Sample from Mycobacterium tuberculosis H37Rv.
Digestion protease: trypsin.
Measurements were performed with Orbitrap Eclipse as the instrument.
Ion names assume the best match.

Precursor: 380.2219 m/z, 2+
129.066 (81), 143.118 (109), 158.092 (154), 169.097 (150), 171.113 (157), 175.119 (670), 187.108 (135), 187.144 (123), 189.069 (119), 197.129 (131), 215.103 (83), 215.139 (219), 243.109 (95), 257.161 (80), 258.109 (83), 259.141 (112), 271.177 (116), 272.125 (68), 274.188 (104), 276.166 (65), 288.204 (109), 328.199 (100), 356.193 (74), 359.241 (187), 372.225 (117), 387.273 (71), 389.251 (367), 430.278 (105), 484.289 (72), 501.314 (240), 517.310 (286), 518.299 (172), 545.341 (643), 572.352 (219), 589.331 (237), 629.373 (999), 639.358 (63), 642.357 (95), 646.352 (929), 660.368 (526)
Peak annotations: 158.092 y1-NH3, 175.119 y1, 187.108 a2, 215.103 b2, 271.177 y2-NH3, 272.125 b3, 288.204 y2, 372.225 y3-NH3, 389.251 y3, 545.341 y5, 642.357 y6-H2O, 660.368 y6
Matches:
1) VDGVTLR (prob. 99%)
Modifications: none | Molecular formula: C32H58N10O11 | Monoisotopic mass: 758.4287 Da | Precursor error: +0.8 ppm | Intensity explained: 36% | Bond coverage: 6 of 6 | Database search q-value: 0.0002 | Precursor neutral mass: 758.429 Da | Order not fixed by the main ion series: none
Likely co-fragmented peptide: MGANIVR/2 at m/z 380.71, with 189.069 b2, 274.188 y2, 387.273 y3, 501.314 y4, 572.352 y5, 629.373 y6